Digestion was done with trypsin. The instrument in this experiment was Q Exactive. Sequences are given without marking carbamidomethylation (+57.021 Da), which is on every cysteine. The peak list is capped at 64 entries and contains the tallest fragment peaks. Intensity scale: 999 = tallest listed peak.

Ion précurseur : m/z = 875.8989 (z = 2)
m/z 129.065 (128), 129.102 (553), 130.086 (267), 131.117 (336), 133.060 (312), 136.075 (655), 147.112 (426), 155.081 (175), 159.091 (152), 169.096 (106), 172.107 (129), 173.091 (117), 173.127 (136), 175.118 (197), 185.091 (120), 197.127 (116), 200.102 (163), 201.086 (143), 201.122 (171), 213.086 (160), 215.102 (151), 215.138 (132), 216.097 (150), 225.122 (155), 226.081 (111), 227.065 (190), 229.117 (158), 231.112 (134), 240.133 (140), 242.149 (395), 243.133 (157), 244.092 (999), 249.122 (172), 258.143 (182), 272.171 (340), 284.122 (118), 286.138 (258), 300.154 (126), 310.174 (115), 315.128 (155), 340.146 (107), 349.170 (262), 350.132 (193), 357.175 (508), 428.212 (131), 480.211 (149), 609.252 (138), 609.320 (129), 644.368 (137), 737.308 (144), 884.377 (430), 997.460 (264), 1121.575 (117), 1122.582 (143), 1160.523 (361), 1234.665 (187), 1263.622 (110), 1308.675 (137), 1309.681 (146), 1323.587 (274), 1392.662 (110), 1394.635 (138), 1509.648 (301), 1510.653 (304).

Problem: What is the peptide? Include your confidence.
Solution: LQDAYYIFQEMSDK [90%]

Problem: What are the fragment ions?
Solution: imm Y 136.075; y1-18 129.102; b3 357.175; y7 884.377; y1 147.112; b2 242.149; y9 1160.523; y12 M+1 1510.653; y12 1509.648; y10 1323.587; y1-17 130.086; y8 997.460; y3 349.170; DAY internal 350.132; b2-17 225.122; QDA internal 315.128; y4 480.211; y6 737.308; y5 609.252; b4 428.212; b3-17 340.146

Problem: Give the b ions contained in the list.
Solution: b2, b3 and b4.

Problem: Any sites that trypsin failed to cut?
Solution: The peptide contains none.